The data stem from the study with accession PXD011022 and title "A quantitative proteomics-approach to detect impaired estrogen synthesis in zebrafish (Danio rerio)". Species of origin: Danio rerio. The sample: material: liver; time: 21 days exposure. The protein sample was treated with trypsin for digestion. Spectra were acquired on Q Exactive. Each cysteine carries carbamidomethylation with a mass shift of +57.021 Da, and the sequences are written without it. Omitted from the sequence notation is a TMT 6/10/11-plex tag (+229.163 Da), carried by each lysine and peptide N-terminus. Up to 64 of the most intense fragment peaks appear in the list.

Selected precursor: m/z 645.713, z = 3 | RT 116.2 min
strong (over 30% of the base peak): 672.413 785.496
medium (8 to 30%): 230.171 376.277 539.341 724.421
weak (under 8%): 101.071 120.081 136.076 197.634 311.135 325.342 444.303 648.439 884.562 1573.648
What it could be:
* TILDLVQQAANYK	99%
Modified residues: only the fixed ones | Molecular formula: C82[13C]8H149N19[15N]2O25 | Intensity explained: 87% | Bonds covered: 7 of 12 | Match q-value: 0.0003 | Species: Danio rerio | Precursor neutral mass: 1934.117 Da
Fragment assignments: 376.277 (y1), 539.341 (y2), 724.421 (y4), 444.303 (b2), 672.413 (b4), 785.496 (b5), 884.562 (b6), 101.071 (imm Q), 136.076 (imm Y), 230.171 (whole tag)